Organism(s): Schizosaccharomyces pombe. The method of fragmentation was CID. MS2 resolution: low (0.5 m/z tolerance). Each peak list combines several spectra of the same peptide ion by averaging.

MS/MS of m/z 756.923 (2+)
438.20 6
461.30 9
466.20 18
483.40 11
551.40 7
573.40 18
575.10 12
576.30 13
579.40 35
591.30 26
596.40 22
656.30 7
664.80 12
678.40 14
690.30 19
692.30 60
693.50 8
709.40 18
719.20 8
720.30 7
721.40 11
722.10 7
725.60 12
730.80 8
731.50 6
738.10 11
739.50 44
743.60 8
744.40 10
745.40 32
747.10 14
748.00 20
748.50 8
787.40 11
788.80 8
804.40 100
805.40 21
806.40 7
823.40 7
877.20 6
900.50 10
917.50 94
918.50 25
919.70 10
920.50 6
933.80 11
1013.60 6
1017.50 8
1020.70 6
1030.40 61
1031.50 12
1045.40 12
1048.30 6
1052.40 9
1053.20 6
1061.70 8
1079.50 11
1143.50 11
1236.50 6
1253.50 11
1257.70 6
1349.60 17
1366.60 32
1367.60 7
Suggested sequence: ALANLLINNDSNIK (99%)
Modified residues: none; Formula: C65H113N19O22; Calculated monoisotopic mass: 1511.8308 Da; Matched intensity: 56%; Organism: Schizosaccharomyces pombe; Order not shown by the fragments: S11-N12
Marked peaks: [(804.40, "y7"), (917.50, "y8"), (1030.40, "y9"), (579.40, "b6-NH3"), (1366.60, "b13"), (918.50, "y8 isotope"), (596.40, "b6"), (805.40, "y7 isotope"), (748.00, "precursor-H2O 2+"), (690.30, "y6"), (709.40, "b7"), (466.20, "b5-NH3"), (1349.60, "b13-NH3"), (576.30, "y5"), (1031.50, "y9 isotope"), (664.80, "y12 2+"), (1253.50, "b12"), (483.40, "b5"), (1143.50, "y10"), (721.40, "y13 2+"), (461.30, "y4"), (823.40, "b8"), (1367.60, "b13 isotope"), (1236.50, "b12-NH3"), (1013.60, "y9-NH3"), (1257.70, "y11")]